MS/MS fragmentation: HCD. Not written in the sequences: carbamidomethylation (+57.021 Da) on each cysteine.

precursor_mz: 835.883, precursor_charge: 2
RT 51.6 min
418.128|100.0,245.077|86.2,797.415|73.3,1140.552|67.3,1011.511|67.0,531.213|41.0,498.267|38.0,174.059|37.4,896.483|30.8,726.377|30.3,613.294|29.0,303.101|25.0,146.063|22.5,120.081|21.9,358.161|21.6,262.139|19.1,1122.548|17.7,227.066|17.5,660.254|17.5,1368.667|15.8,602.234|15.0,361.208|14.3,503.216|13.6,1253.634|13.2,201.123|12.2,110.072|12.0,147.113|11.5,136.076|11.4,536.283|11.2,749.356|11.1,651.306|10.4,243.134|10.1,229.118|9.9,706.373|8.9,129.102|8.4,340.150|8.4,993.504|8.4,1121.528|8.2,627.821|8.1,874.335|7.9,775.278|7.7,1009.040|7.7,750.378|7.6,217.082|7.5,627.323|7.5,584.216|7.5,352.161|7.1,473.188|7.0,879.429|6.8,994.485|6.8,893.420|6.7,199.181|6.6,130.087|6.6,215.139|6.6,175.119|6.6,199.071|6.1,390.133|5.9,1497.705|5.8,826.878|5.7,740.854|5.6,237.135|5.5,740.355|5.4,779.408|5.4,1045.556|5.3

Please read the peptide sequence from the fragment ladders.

The precursor, m/z 835.883 with charge state 2+, has neutral mass 1669.751 Da.

For the y series, read from the C-terminus and start from water plus a proton (19.018):
y1 147.113: +128.095 = K
y2 262.139: +115.026 = D
y3 361.208: +99.069 = V
y4 498.267: +137.059 = H
y5 613.294: +115.027 = D
y6 726.377: +113.083 = L/I
y7 797.415: +71.038 = A
y8 896.483: +99.068 = V
y9 1011.511: +115.028 = D
y10 1140.552: +129.041 = E
y11 1253.634: +113.082 = L/I
y12 1368.667: +115.033 = D
y13 1497.705: +129.038 = E
Going from the last y ion to the whole peptide (MH+): 173.05 = M with the terminal +42.01

b ions read from the N-terminal end; the starting point is a proton (1.007):
b1 174.059: +173.052 = M with the terminal +42.01
b2 303.101: +129.042 = E
b3 418.128: +115.027 = D
b4 531.213: +113.085 = L/I
b5 660.254: +129.041 = E
b6 775.278: +115.024 = D

The spectrum matches (ac)-MEDLEDVALDHVDK, whose calculated mass is 1669.751 Da. Telling L from I takes more than these masses.

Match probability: 99%
Explained peaks: b3 at 418.128, internal ED at 245.077, y7 at 797.415, y10 at 1140.552, y9 at 1011.511, b4 at 531.213, y4 at 498.267, b1 at 174.059, y8 at 896.483, y6 at 726.377, y5 at 613.294, b2 at 303.101, a1 at 146.063, internal EDL at 358.161, y2 at 262.139, y10-H2O at 1122.548, internal ED-H2O at 227.066, b5 at 660.254, y12 at 1368.667, y3 at 361.208, a4 at 503.216, y11 at 1253.634, internal DL-CO at 201.123, immonium H at 110.072, y1 at 147.113, y13^2 at 749.356, internal LE at 243.134, internal DL at 229.118, y1-H2O at 129.102, internal EDL-H2O at 340.150, y9-H2O at 993.504, y11^2+i at 627.821, b6 at 775.278, internal ED-CO at 217.082, y11^2 at 627.323, internal DHV at 352.161, internal DLED at 473.188, y9-NH3 at 994.485, y1-NH3 at 130.087, internal LE-CO at 215.139, a3 at 390.133, y13 at 1497.705, p-H2O^2 at 826.878, y13-H2O^2+i at 740.854, internal HV at 237.135, y13-H2O^2 at 740.355, y7-H2O at 779.408